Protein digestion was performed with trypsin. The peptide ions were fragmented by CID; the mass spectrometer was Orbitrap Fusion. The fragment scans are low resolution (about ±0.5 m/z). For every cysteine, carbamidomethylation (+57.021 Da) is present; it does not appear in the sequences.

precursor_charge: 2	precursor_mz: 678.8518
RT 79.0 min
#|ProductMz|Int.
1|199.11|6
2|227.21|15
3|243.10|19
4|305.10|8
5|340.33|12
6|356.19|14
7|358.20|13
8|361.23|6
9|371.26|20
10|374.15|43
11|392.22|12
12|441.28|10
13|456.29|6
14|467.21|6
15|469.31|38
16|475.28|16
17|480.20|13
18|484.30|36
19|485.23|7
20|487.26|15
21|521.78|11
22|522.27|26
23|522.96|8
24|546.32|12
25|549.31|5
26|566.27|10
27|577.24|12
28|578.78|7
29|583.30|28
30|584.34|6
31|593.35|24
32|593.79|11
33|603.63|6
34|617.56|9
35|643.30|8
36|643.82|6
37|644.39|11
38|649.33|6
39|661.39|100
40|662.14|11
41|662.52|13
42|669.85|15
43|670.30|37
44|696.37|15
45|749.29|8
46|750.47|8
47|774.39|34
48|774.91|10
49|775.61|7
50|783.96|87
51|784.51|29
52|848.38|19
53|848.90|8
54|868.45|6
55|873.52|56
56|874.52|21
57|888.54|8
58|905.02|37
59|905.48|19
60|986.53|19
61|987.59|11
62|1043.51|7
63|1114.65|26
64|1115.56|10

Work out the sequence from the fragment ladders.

For precursor m/z 678.8518 and charge 2+: neutral mass 1355.689 Da.

y series, read from the C-terminus, beginning at water plus a proton (19.018):
y2 361.23: +342.21 = possibly R + W
y3 475.28: +114.05 = N
y4 546.32: +71.04 = A
y5 661.39: +115.07 = D
y6 774.39: +113.00 = L/I
y7 873.52: +99.13 = V
y8 986.53: +113.01 = L/I
y9 1114.65: +128.12 = K/Q
Subtract the last y ion from the whole peptide (MH+): 242.05 = possibly E + L/I, or K/Q + N

Here is the b series, read from the N-terminus and starting from a proton (1.007):
b2 243.10: +242.09 = possibly E + L/I, or K/Q + N
b3 371.26: +128.16 = K/Q
b4 484.30: +113.04 = L/I
b5 583.30: +99.00 = V
b6 696.37: +113.07 = L/I

Together the steps give <gap 242.09>(K/Q)LVLDAN<gap 342.21>, with each open stretch written as its mass. Any L could be I.

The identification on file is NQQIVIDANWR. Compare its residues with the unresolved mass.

- NQ: calculated 242.102, observed 242.09
- WR: calculated 342.180, observed 342.21
Its calculated mass is 1355.695 Da, and the precursor gives 1355.689.

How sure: near certain
Fragment ions:
  361.23 y(2)
  475.28 y(3)
  546.32 y(4)
  661.39 y(5)
  774.39 y(6)
  873.52 y(7)
  986.53 y(8)
  1114.65 y(9)
  243.10 b(2)
  371.26 b(3)
  484.30 b(4)
  583.30 b(5)
  696.37 b(6)
  643.30 y(5)-H2O
  467.21 b(4)-NH3
  566.27 b(5)-NH3
  456.29 a(4)
  670.30 parent-H2O 2+
  485.23 b(4) 13C
  584.34 b(5) 13C
  874.52 y(7) 13C
  987.59 y(8) 13C
  1115.56 y(9) 13C